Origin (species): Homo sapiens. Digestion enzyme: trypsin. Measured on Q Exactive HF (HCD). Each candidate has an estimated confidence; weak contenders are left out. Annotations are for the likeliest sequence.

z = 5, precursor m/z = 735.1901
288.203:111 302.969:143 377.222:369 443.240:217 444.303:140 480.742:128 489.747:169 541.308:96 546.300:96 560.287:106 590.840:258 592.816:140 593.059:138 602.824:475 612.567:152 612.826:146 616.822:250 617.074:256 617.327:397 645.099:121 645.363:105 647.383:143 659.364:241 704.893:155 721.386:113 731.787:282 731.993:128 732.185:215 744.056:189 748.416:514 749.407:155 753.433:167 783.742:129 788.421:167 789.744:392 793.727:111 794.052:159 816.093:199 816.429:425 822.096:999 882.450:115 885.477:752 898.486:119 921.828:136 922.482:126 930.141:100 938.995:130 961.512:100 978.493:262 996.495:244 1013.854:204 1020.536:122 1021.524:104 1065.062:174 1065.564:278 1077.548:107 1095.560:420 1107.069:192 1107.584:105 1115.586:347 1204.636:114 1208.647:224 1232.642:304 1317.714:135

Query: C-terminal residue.
R, arginine.

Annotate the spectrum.
377.222 y6++, 444.303 y3, 489.747 b10-H2O++, 541.308 y9++, 590.840 y10++, 617.327 b6-NH3, 647.383 y11++, 704.893 y12++, 721.386 b7, 731.787 precursor-NH3^5, 731.993 precursor-NH3^5 isotope, 744.056 y19+++, 748.416 y13++, 753.433 y6, 789.744 y20+++, 793.727 b22+++, 822.096 y21+++, 882.450 b17++, 898.486 y15++, 921.828 y24+++, 938.995 b18++, 978.493 b10-H2O, 996.495 b10, 1020.536 b19++, 1065.062 y18++, 1065.564 y18++ isotope, 1077.548 b11-H2O, 1095.560 b11, 1107.069 y19-NH3++, 1115.586 y19++, 1208.647 b12, 1232.642 y21++

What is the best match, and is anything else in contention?
1. KTLSGFSSTSVLPHTGYIYHSDIVQSLPPDLRR - 99%